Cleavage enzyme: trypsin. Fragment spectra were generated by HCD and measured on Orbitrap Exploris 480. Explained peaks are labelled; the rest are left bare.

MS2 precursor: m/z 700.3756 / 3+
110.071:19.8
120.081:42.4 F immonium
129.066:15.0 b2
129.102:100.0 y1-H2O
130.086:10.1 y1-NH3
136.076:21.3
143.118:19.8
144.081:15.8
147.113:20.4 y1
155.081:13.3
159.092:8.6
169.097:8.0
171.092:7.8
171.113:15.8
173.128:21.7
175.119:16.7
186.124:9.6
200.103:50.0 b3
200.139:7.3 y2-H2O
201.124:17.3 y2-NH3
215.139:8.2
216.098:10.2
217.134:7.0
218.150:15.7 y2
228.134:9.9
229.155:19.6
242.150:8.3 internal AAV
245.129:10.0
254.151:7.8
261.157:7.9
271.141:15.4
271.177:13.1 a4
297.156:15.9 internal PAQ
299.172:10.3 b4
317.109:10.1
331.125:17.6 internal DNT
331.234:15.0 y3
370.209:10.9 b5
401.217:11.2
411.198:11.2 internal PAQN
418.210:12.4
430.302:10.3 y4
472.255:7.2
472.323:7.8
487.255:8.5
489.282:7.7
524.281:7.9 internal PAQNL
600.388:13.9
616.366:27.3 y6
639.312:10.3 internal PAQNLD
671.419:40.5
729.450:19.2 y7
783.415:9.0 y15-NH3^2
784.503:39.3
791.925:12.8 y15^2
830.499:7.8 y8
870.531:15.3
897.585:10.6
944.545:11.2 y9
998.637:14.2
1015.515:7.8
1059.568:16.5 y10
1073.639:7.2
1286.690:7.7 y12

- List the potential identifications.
  - GAAVAFPAQNLDNTLGEVLAK	99%

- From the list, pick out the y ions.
  y1, y2, y3, y4, y6, y7, y8, y9, y10, y12 and y15.

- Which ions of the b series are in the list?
  b2, b3, b4 and b5.

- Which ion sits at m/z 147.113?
  m/z 147.113 is assigned as y1, that is, the last residue (K), charge 1+.